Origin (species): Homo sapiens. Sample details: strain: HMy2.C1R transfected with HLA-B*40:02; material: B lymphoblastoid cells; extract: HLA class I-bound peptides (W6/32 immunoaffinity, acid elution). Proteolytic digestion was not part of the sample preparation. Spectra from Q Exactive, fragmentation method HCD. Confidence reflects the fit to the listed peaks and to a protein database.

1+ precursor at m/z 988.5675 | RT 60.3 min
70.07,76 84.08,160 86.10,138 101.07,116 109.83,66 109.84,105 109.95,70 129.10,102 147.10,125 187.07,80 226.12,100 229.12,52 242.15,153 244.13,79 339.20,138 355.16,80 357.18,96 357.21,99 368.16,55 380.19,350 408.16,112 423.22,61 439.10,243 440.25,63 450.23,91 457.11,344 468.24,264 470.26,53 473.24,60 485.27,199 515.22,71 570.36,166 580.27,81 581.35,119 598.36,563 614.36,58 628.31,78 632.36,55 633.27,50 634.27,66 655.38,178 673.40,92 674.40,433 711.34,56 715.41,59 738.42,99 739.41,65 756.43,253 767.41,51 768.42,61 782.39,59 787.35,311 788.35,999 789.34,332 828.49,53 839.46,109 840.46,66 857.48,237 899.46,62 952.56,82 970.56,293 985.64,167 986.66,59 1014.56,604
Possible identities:
1. KDLQIGTTL (confidence 0.99)
PTMs: none; Calculated monoisotopic mass: 987.5601 Da; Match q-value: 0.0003; Source protein: Ubiquitin carboxyl-terminal hydrolase 8 (USP8, P40818); Residues: 266-274; Neutral mass: 987.560 Da
Ions assigned: y6 = 632.36; b2 = 244.13; b3 = 357.21; b4 = 485.27; b5 = 598.36; b6 = 655.38; b7 = 756.43; b8 = 857.48; y6-H2O = 614.36; b4-NH3 = 468.24; b8-H2O = 839.46; a5 = 570.36; prec-H2O = 970.56; DLQ internal = 357.18; DLQI internal = 470.26; immonium K-NH3 = 84.08; immonium L/I = 86.10; immonium Q = 101.07